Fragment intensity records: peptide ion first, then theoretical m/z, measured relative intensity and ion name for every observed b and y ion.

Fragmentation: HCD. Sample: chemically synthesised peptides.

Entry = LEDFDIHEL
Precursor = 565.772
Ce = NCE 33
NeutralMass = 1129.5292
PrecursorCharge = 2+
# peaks
132.102:5% y1+
243.134:66% b2+
358.161:17% b3+
398.203:100% y3+
511.287:30% y4+
620.256:7% b5+
626.314:16% y5+
773.383:21% y6+
870.399:7% b7+
888.410:70% y7+
999.442:14% b8+
1017.452:25% y8+
//

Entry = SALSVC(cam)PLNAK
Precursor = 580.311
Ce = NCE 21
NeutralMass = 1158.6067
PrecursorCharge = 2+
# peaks
147.113:7% y1+
159.076:19% b2+
218.150:8% y2+
272.160:37% b3+
332.193:8% y3+
359.193:22% b4+
401.218:8% y7++
444.734:11% y8++
458.261:11% b5+
501.276:85% y9++
542.330:38% y5+
618.292:7% b6+
702.360:100% y6+
801.429:43% y7+
888.461:94% y8+
1001.545:17% y9+
//

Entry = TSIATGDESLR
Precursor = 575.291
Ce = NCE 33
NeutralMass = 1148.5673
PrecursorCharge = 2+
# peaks
175.119:15% y1+
189.087:33% b2+
288.203:2% y2+
302.171:17% b3+
373.208:8% b4+
375.235:8% y3+
389.190:5% y7++
424.709:2% y8++
474.256:1% b5+
504.278:20% y4+
619.305:8% y5+
646.304:1% b7+
676.326:48% y6+
777.374:76% y7+
848.411:100% y8+
961.495:19% y9+
1048.527:2% y10+
//

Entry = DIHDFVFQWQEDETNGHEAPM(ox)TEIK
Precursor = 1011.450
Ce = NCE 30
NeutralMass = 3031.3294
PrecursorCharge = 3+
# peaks
147.113:36% y1+
260.197:37% y2+
366.177:87% b3+
389.239:5% y3+
481.204:100% b4+
490.287:14% y4+
536.261:5% y9++
564.771:4% y10++
628.273:84% b5+
672.317:7% y12++
727.341:85% b6+
734.375:58% y6+
794.351:6% y14++
805.412:31% y7+
874.409:28% b7+
934.455:26% y8+
1002.468:45% b8+
1015.942:27% y17++
1128.535:13% y10+
1153.505:20% y19++
1188.547:13% b9+
1203.039:7% y20++
1242.578:7% y11+
1276.574:7% y21++
1316.606:6% b10+
1334.087:8% y22++
//